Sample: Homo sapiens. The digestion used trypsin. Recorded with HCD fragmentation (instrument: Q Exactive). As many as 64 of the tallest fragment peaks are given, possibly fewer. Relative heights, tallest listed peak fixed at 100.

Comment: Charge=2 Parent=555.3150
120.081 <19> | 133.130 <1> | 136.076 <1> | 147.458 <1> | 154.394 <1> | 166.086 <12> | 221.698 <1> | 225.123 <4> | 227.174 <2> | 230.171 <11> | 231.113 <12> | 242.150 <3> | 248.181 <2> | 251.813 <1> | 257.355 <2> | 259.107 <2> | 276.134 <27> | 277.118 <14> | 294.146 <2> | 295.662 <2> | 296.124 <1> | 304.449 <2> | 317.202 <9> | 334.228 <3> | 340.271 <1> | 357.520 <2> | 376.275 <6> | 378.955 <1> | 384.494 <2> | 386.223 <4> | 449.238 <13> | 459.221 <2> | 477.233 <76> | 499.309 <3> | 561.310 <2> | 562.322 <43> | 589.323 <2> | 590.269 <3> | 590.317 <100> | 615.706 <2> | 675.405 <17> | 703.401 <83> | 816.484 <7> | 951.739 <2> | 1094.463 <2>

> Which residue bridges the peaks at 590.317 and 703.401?
The separation is 113.084, consistent with leucine or isoleucine (L/I) at residue mass 113.084.

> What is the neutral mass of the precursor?
Subtract 1.00728 from the m/z and multiply the result by 2: 1108.615 Da.

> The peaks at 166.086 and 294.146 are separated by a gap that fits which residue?
Difference 128.060, in line with glutamine (Q) (residue mass 128.059).

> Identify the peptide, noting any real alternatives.
[+229.1629]-SC[+57.0215]LLLQF [almost certain, 99%]

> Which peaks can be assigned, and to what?
| m/z | ion |
|---|---|
| 120.081 | imm. F |
| 166.086 | y1 |
| 227.174 | LL internal |
| 230.171 | whole tag |
| 242.150 | LQ internal |
| 276.134 | y2-H2O |
| 277.118 | y2-NH3 |
| 294.146 | y2 |
| 317.202 | b1 |
| 449.238 | a2 |
| 459.221 | b2-H2O |
| 477.233 | b2 |
| 562.322 | a3 |
| 590.317 | b3 |
| 675.405 | a4 |
| 703.401 | b4 |
| 816.484 | b5 |

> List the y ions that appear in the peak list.
y1 and y2.